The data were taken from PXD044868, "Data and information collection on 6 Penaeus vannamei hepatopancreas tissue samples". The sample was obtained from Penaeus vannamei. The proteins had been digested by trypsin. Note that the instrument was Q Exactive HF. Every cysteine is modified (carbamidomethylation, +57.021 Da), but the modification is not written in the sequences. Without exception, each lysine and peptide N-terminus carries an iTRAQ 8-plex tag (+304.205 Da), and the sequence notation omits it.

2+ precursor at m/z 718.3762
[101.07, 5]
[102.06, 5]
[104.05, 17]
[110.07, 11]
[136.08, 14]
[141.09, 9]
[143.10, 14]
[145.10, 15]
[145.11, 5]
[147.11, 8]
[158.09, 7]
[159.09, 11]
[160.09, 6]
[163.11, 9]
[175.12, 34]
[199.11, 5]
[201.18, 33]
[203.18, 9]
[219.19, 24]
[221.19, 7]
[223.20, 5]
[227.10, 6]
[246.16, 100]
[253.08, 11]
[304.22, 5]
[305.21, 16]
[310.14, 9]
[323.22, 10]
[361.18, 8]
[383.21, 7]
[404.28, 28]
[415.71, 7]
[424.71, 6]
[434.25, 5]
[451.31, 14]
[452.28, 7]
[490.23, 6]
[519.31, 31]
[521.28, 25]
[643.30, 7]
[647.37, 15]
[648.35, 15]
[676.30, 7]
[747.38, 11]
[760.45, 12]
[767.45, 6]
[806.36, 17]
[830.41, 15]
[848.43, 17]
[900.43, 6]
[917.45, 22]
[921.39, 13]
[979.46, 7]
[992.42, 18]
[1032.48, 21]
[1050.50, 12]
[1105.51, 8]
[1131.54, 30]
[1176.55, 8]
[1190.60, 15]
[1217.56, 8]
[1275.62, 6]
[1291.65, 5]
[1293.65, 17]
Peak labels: [(101.07, "imm Q"), (102.06, "imm E"), (158.09, "y1-NH3"), (159.09, "imm W"), (175.12, "y1"), (246.16, "y2"), (361.18, "y3"), (404.28, "b1"), (490.23, "y4"), (519.31, "b2"), (647.37, "b3"), (676.30, "y5"), (760.45, "b4"), (900.43, "y7-NH3"), (917.45, "y7"), (1032.48, "y8"), (1190.60, "b7")]
Possible peptides:
#1 VDQLWEDAR 0.99
PTMs: only the fixed ones
Formula: C56[13C]7H98N17[15N]O20
Backbone bonds with an ion: 8 of 8
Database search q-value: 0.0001
Protein match: Laminin subunit gamma-1 (C7M84_012048, A0A3R7NXU5)
Measured neutral mass: 1434.738 Da
Residues whose order the peaks leave open: none